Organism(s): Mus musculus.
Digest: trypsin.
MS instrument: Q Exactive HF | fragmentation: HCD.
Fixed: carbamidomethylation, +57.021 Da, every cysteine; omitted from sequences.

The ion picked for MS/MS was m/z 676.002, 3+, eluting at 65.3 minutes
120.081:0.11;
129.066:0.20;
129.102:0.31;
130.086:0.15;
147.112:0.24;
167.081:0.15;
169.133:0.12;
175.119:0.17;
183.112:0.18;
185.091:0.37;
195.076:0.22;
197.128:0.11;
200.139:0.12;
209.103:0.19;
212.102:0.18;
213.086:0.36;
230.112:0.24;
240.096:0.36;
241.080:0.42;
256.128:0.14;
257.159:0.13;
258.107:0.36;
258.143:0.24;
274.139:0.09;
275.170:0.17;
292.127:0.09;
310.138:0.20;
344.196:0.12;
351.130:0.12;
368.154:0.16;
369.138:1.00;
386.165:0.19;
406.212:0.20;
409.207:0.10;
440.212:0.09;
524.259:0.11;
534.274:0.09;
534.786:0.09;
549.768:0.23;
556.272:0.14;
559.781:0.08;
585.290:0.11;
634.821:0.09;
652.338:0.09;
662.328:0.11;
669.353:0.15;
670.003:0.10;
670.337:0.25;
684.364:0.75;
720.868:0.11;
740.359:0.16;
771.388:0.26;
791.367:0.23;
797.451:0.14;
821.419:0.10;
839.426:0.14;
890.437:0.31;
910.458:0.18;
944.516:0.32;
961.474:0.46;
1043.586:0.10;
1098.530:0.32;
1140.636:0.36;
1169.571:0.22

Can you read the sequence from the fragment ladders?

The precursor appears at m/z 676.002 with charge 3+; its neutral mass is 2024.984 Da.

y series, read from the C-terminus, beginning at water plus a proton (19.018):
y1 147.112: +128.094 = K
y2 275.170: +128.058 = Q
y3 406.212: +131.042 = M
y5 662.328: +256.116 = a gap consistent with Q + Q
y6 791.367: +129.039 = E
y7 890.437: +99.070 = V
y8 961.474: +71.037 = A
y9 1098.530: +137.056 = H
y10 1169.571: +71.041 = A
How far from the last y ion to MH+? 856.42 = a gap (residues unknown)

Here is the b series, read from the N-terminus and starting from a proton (1.007):
b2 258.107: +257.100 = a mass that would fit A + W, or C(+57.02) + P, or E + Q
b3 386.165: +128.058 = Q

Across the two ladders, b 386.165 to the complement of y 1169.571: 471.26 = a gap (residues unknown)

Together the steps give [257.100 Da]Q[471.26 Da]AHAVE[256.116 Da]MQK, with each open stretch written as its mass.

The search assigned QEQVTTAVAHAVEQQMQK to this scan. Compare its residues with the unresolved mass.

QE weighs 257.101, for the gap of 257.100.
VTTAV weighs 471.269, for the gap of 471.26.
QQ weighs 256.117, for the gap of 256.116.
Its calculated mass is 2024.995 Da, and the precursor gives 2024.984.

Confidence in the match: 99%
Fragment annotation:
  129.10 y1-H2O
  130.09 y1-NH3
  147.11 y1
  209.10 internal AH
  230.11 a2
  240.10 b2-H2O
  241.08 b2-NH3
  256.13 internal TTA-H2O
  257.16 y2-H2O
  258.11 b2
  258.14 y2-NH3
  274.14 internal TTA
  275.17 y2
  368.15 b3-H2O
  369.14 b3-NH3
  386.17 b3
  406.21 y3
  524.26 b10-H2O^2+
  549.77 y9^2+
  559.78 b11-H2O^2+
  585.29 y10^2+
  634.82 y11^2+
  662.33 y5
  670.00 parent-H2O^3+
  670.34 y12^2+
  720.87 y13^2+
  740.36 b7-H2O
  771.39 y14^2+
  791.37 y6
  839.43 b8-H2O
  890.44 y7
  910.46 b9-H2O
  961.47 y8
  1098.53 y9
  1169.57 y10